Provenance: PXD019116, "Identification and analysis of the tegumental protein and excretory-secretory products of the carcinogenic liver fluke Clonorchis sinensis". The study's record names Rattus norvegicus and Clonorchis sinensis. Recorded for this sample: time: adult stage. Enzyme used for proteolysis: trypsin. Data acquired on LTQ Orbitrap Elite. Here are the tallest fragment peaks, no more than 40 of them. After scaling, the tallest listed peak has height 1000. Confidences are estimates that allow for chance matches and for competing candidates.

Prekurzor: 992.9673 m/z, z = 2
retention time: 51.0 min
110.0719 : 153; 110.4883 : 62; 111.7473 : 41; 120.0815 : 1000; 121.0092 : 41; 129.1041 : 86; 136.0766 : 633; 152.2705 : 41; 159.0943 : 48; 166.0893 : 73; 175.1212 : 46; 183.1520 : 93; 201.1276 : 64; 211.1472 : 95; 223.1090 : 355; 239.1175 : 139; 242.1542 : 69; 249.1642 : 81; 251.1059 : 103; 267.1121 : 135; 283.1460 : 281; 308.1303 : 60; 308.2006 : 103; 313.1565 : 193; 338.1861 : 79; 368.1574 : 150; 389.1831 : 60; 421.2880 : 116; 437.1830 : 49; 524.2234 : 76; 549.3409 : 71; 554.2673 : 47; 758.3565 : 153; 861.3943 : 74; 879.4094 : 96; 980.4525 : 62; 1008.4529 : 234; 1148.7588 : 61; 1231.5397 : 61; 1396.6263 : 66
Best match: SYGSFVTHEPGSFIYFF, probable, 90%
Molecular formula: C98H125N19O26
Calculated mass: 1983.9043 Da
Backbone bonds with an ion: 7 of 16
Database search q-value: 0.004
Protein match: Dynein light chain (CSKR_114028, A0A8T1MYM3)
Fragment assignments:
| m/z | ion |
|---|---|
| 110.0719 | imm H |
| 120.0815 | imm F |
| 136.0766 | imm Y |
| 166.0893 | y1 |
| 201.1276 | int VT |
| 223.1090 | a2 |
| 239.1175 | int TH |
| 251.1059 | b2 |
| 267.1121 | int HE |
| 308.1303 | b3 |
| 313.1565 | y2 |
| 338.1861 | int VTH |
| 368.1574 | int THE |
| 389.1831 | int PGSF |
| 524.2234 | b5-18 |
| 861.3943 | b8-18 |
| 879.4094 | b8 |
| 980.4525 | a9 |
| 1008.4529 | b9 |
| 1231.5397 | b12-18 |
| 1396.6263 | b13 |